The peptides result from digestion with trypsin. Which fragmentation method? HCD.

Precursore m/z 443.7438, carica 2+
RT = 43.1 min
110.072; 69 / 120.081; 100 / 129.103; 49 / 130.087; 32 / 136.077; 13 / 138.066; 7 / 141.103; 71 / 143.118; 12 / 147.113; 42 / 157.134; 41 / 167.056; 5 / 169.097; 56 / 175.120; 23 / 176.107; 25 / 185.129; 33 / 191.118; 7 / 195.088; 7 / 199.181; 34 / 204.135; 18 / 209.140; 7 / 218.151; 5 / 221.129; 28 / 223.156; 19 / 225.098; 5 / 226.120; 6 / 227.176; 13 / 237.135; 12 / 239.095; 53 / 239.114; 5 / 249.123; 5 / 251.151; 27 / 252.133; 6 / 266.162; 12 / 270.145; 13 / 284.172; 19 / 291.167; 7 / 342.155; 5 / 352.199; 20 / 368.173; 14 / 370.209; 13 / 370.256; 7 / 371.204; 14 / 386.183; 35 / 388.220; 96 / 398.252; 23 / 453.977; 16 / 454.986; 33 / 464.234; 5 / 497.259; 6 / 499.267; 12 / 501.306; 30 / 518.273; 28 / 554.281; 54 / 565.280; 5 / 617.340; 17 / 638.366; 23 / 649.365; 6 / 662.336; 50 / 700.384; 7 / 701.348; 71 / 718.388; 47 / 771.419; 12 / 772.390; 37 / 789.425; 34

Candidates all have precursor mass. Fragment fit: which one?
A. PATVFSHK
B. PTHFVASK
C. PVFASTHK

A: PATVFSHK. The number of matched b and y ions is 9 for A, 2 for B and 3 for C.

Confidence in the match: very strong, 99%
Fragment annotation: Imm-H = 110.072, Imm-F = 120.081, y1-18 = 129.103, y1-17 = 130.087, a2 = 141.103, y1 = 147.113, b2 = 169.097, internal SH = 225.098, b3-18 = 252.133, y2-18 = 266.162, b3 = 270.145, y2 = 284.172, y3 = 371.204, y4 = 518.273, y5 = 617.340, y6-18 = 700.384, y6 = 718.388, y7-18 = 771.419, y7 = 789.425